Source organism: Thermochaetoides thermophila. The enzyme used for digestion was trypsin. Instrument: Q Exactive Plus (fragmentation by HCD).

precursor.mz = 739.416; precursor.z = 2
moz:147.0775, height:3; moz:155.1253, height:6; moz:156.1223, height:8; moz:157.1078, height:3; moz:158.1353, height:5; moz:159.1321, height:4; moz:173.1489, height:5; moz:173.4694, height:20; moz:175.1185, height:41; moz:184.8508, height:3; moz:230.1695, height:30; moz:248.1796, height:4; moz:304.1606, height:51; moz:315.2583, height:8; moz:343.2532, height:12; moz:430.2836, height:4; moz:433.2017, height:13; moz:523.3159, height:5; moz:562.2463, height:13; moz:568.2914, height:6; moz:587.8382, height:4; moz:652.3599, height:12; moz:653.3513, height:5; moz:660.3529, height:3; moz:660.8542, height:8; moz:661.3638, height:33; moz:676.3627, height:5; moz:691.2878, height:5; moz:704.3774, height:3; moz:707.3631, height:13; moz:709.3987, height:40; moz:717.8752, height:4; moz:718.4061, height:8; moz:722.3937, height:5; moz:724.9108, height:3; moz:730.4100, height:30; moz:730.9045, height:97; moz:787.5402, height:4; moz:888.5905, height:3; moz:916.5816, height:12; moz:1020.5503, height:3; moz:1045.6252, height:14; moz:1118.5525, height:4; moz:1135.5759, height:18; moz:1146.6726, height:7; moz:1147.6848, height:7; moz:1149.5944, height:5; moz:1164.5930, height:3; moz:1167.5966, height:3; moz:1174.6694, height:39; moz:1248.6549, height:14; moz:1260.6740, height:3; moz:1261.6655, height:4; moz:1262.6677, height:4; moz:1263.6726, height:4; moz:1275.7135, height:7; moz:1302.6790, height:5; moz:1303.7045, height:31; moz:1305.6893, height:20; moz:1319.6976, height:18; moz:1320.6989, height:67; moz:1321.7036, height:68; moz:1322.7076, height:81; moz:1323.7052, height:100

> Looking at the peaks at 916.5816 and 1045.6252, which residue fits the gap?
The match is glutamate (E): gap 129.0436, residue mass 129.0426.

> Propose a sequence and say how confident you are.
1. (tmt)-LSK(tmt)EEEER - secure, 99%

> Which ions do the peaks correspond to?
parent-17^2+ (730.90), y2 (304.16), y1 (175.12), b6 (1174.67), b7 (1303.70), whole tag (230.17), parent-18^2+ (730.41), y7 (1135.58), b5 (1045.63), y4 (562.25), y3 (433.20), b4 (916.58), b1 (343.25), b7^2+ (652.36), a1 (315.26), a6 13C (1147.68), a6 (1146.67), a7 (1275.71), y7^2+ (568.29), b5^2+ (523.32), y5 (691.29), b2 (430.28), b3 (787.54), b6^2+ (587.84), y7-17 (1118.55), y1-18 (157.11), a4 (888.59)